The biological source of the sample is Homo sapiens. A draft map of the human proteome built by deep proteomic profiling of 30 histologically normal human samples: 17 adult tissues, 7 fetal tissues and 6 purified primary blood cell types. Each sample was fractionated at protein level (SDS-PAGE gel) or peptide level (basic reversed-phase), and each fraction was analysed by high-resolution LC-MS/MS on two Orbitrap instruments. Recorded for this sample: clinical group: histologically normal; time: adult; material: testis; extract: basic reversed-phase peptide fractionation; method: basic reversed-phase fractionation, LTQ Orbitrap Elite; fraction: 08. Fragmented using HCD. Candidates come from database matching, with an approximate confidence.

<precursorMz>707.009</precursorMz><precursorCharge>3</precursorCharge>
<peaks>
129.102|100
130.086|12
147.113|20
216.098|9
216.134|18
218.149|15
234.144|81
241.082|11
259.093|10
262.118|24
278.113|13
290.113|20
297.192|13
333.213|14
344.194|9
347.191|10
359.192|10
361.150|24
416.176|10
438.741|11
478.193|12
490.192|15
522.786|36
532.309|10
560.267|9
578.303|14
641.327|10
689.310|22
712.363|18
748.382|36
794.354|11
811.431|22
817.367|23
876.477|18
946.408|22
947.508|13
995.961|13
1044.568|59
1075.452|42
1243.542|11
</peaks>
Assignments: y1-H2O at 129.102; y1-NH3 at 130.086; y1 at 147.113; SQ internal at 216.098; b2 at 216.134; y2 at 234.144; EE-H2O internal at 241.082; EE internal at 259.093; PAK internal at 297.192; y3 at 333.213; b3 at 344.194; TDQA internal at 416.176; y8++ at 438.741; y10++ at 522.786; y5 at 532.309; b5 at 560.267; y11-H2O++ at 578.303; PAKTDQ internal at 641.327; b6 at 689.310; y7 at 748.382; b14++ at 794.354; b7 at 817.367; y8 at 876.477; b8 at 946.408; y9 at 947.508; y18++ at 995.961; y10 at 1044.568; b9 at 1075.452; b11 at 1243.542
Sequence: KSQSEEQEEPAKTDQAVSK (almost certain)
Modifications: none; Species: Homo sapiens; Neutral mass: 2118.005 Da; Stretches of unproven order: S4-E5, T13-D14, Q15-A16